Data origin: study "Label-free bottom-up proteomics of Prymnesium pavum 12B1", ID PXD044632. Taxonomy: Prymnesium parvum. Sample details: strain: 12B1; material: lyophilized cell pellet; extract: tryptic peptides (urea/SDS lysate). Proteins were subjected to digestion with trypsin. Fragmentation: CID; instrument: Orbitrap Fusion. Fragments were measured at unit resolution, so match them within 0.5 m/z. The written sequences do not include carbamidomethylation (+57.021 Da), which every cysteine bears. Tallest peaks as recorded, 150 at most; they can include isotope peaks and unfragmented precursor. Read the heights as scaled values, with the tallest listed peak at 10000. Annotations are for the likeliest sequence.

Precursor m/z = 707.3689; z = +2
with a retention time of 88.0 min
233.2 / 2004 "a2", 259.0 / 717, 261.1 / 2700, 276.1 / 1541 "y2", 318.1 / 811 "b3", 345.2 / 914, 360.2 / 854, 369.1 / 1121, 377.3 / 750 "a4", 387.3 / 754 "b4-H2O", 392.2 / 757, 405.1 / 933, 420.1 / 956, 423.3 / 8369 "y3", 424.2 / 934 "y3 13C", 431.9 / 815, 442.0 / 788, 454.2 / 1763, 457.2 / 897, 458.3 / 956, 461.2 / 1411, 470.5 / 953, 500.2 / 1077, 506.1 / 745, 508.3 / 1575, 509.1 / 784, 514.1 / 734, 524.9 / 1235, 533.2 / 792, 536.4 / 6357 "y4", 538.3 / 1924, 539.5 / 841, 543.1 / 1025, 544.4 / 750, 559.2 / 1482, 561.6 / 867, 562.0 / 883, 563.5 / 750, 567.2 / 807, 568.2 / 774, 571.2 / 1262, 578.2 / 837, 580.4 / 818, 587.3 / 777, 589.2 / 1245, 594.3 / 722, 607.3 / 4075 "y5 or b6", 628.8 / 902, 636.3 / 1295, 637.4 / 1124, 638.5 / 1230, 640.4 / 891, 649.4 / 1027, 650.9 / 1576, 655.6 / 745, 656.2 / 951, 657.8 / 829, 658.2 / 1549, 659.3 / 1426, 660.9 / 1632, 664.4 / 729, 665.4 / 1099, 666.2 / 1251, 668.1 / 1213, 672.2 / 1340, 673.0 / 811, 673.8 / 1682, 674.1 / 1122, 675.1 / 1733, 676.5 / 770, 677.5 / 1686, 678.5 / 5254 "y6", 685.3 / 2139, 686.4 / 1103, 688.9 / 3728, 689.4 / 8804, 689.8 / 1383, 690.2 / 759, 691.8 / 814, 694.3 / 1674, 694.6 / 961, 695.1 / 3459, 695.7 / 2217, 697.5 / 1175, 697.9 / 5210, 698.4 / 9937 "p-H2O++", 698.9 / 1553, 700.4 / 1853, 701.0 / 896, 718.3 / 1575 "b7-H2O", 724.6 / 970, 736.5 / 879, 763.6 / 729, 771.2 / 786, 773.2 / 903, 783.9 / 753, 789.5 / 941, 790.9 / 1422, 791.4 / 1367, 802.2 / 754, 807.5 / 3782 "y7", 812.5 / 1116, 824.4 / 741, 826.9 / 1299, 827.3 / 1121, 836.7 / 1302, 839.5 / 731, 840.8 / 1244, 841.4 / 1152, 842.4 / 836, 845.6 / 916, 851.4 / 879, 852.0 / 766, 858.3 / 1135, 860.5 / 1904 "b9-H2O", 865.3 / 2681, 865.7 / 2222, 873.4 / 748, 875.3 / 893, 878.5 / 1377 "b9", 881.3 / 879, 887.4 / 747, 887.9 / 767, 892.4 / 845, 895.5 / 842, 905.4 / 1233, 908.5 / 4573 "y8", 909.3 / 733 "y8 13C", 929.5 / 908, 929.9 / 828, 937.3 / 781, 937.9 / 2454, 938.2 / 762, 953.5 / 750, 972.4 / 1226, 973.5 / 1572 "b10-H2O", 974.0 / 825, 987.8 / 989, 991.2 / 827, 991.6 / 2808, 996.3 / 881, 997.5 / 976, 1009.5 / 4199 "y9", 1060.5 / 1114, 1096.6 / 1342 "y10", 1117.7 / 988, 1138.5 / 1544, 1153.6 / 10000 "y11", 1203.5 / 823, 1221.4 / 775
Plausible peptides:
1) IFGSTTEAAIFTR (0.99)
Modifications: none
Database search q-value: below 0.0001
Taxon: Prymnesium parvum
Measured neutral mass: 1412.723 Da
Order not shown by the fragments: I1-F2, T12-R13